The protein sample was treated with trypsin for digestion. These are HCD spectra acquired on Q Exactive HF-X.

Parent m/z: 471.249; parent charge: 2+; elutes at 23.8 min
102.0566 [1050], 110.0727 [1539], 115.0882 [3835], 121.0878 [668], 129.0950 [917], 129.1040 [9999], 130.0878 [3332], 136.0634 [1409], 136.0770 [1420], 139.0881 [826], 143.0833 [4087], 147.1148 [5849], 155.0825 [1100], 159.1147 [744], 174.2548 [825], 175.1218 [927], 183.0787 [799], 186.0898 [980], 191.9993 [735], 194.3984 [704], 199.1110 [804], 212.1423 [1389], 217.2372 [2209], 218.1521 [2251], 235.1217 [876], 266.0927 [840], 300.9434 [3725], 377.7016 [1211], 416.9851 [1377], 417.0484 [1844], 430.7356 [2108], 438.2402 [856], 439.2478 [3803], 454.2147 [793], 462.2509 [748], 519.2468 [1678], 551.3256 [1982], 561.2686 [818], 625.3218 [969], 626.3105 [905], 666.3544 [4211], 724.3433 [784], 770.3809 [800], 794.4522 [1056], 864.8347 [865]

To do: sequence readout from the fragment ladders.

Precursor neutral mass is 940.483 Da (m/z 471.249, charge state 2+).

The y ladder begins at 19.018 (water plus a proton) and is read from the C-terminus:
y1 147.1148: +128.0970 = K
y2 218.1521: +71.0373 = A
y4 438.2402: +220.0881 = possibly G + Y (order not shown)
y5 551.3256: +113.0854 = L/I
y6 666.3544: +115.0288 = D
y7 794.4522: +128.0978 = K
Last y ion to whole peptide (MH+): 147.04 = M(+15.99)

These steps get as far as M[+15.9949]KDL{220.0881}AK, leaving the gaps open. L stands for leucine or isoleucine, which have the same mass.

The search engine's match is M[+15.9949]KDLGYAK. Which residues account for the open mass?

220.0881 Da is GY, whose residues add up to 220.085.
Its calculated mass is 940.469 Da, and the precursor gives 940.483.

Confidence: near certain
Peak annotations: 147.11 is y1+, 218.15 is y2+, 438.24 is y4+, 551.33 is y5+, 666.35 is y6+, 794.45 is y7+, 724.34 is b6+, 129.10 is y1-H2O+, 130.09 is y1-NH3+, 212.14 is b2-CH4SO+, 439.25 is precursor-CH4SO++, 136.08 is immonium Y